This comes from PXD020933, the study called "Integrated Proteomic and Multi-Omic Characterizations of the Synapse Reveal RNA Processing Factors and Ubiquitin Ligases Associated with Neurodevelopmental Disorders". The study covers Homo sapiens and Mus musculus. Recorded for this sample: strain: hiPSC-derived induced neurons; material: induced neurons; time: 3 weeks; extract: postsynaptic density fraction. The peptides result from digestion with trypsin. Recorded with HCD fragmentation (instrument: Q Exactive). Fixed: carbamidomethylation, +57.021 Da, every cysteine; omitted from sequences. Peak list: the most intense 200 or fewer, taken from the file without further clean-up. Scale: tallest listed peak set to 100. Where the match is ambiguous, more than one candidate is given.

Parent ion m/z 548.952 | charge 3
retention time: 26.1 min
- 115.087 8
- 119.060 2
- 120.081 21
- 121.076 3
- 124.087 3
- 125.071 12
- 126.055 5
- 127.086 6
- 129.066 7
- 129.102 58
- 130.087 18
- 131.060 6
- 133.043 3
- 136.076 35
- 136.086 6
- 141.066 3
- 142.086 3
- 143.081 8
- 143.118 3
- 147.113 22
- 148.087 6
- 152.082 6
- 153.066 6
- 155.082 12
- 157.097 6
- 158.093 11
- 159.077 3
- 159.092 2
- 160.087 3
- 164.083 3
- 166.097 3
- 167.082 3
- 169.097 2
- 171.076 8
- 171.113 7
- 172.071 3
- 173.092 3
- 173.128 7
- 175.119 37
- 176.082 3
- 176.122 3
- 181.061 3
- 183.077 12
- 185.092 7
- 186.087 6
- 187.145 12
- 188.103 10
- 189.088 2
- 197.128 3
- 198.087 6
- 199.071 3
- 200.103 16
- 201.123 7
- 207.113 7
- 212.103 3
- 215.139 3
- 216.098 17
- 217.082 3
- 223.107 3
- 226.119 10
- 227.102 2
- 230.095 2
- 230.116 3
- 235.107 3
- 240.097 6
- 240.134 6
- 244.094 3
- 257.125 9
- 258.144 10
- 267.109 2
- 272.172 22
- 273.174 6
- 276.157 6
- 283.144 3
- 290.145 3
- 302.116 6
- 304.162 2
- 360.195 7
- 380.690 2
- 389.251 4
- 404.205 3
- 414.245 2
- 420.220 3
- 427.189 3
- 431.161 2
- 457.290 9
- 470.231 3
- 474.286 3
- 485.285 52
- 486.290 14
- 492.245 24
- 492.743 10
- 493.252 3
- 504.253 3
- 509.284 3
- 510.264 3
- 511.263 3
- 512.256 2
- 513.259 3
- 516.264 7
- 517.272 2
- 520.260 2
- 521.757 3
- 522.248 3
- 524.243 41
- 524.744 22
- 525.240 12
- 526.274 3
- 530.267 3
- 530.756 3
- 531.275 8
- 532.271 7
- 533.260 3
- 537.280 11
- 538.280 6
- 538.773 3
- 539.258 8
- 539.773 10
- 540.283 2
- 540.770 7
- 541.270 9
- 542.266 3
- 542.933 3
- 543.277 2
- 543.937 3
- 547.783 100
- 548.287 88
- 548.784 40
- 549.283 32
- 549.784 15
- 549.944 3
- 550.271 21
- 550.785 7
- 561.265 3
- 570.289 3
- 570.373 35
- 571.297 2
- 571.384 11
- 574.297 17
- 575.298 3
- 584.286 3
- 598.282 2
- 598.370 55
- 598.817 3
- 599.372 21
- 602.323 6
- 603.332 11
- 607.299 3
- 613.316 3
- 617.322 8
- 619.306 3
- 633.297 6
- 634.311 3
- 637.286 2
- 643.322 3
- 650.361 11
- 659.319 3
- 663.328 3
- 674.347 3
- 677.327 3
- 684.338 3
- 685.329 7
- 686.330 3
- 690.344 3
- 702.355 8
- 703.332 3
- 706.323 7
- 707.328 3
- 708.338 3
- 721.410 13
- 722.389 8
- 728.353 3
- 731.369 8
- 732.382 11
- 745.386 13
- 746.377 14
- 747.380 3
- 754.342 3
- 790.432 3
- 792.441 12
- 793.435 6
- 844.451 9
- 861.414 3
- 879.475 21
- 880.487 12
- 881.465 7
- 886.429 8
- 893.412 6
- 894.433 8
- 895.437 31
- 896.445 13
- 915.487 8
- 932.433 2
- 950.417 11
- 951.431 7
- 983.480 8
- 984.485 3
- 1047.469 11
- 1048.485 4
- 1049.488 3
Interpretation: RVASALPGM[Oxidation]ENVQEK - 99%
Chemical formula: C68H117N21O24S; Theoretical neutral mass: 1643.8301 Da; Share of listed intensity explained: 30%; Backbone bonds with an ion: 9 of 14; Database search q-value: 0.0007; Source protein: Ras-related protein Rab-6B (RAB6B, Q9NRW1); Species: Homo sapiens; Measured neutral mass: 1643.834 Da; Order taken from the database: R1-S4, N11-Q13
Ions assigned:
b2-NH3++ 120.08
y1-H2O 129.10
y1-NH3 130.09
y1 147.11
internal-ASA-H2O 212.10
internal-ASA 230.12
y2-H2O 258.14
y2 276.16
internal-PGM[Oxidation] 302.12
b4 414.25
internal-PGM[Oxidation]E 431.16
a5 457.29
b5 485.29
b5 isotope 486.29
y9-CH4SO++ 492.25
y9-CH4SO++ isotope 492.74
y9++ 524.24
y9++ isotope 524.74
y9++ 2nd isotope 525.24
precursor-NH3+++ 543.28
a6 570.37
b6 598.37
b6 isotope 599.37
y11-H2O++ 607.30
y5 617.32
y6-H2O 728.35
y6 746.38
y6 isotope 747.38
b9-H2O 881.47
y8-CH4SO 886.43
y7 893.41
y8-H2O 932.43
y8 950.42
y9-CH4SO 983.48
y9-CH4SO isotope 984.49
y9 1047.47